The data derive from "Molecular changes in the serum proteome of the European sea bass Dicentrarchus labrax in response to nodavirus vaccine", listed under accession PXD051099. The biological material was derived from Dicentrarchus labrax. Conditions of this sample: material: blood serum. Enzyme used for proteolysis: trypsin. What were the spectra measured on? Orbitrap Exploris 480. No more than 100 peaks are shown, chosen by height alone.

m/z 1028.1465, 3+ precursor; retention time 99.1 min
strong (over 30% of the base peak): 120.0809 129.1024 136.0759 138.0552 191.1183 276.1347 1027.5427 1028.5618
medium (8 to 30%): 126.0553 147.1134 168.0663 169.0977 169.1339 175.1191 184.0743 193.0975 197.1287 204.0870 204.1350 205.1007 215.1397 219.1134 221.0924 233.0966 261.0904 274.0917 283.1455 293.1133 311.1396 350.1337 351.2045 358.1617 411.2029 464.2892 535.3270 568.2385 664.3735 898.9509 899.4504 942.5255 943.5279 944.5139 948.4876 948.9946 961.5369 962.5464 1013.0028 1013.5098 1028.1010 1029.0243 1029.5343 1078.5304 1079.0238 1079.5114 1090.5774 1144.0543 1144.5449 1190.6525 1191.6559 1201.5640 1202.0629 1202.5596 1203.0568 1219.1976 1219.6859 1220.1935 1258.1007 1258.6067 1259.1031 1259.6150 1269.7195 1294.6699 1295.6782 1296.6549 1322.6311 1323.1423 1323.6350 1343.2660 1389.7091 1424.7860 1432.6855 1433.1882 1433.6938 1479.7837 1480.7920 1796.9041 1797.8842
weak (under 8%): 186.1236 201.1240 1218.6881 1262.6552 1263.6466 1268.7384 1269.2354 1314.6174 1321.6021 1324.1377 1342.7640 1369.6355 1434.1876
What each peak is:
immonium F 120.0809
immonium Y 136.0759
a2 191.1183
b3 276.1347
y1-H2O 129.1024
b2 219.1134
y9 961.5369
y12 1294.6699
y22++ isotope 1202.0629
int(GY-CO) 193.0975
y23++ isotope 1258.6067
y22++ 1201.5640
y3 351.2045
y22++ 2nd isotope 1202.5596
y2 204.1350
y23++ 2nd isotope 1259.1031
int(GY) 221.0924
y24++ 1322.6311
y26++ 2nd isotope 1433.6938
y23++ 1258.1007
y12 isotope 1295.6782
y26++ isotope 1433.1882
int(GYE) 350.1337
y17++ isotope 899.4504
y24++ 2nd isotope 1323.6350
y24++ isotope 1323.1423
y9 isotope 962.5464
int(EID) 358.1617
y14 1479.7837
y17 1796.9041
y1 147.1134
y20++ 1078.5304
y9-H2O 943.5279
y14 isotope 1480.7920
y18++ 948.4876
y5 535.3270
y26++ 1432.6855
y18++ isotope 948.9946
y19++ isotope 1013.5098
y4 464.2892
y6 664.3735
b5 568.2385
int(ME-CO) 233.0966
y21++ 1144.0543
y20++ isotope 1079.0238
y17++ 898.9509
y23++ 3rd isotope 1259.6150
y19++ 1013.0028
y10 1090.5774
int(YE) 293.1133
y9-NH3 944.5139
y22++ 3rd isotope 1203.0568
int(ME) 261.0904
y26++ 3rd isotope 1434.1876
int(TV) 201.1240
y2-H2O 186.1236
y24++ 3rd isotope 1324.1377
Potential peptides:
#1 AFGYEIDMMEVGMEGKGFEPTVEALFGK - 99%
Modified residues: none | Chemical formula: C139H208N30O43S3 | Precursor mass error: +0.1 ppm | Share of listed intensity explained: 59% | Bonds covered: 20 of 27 | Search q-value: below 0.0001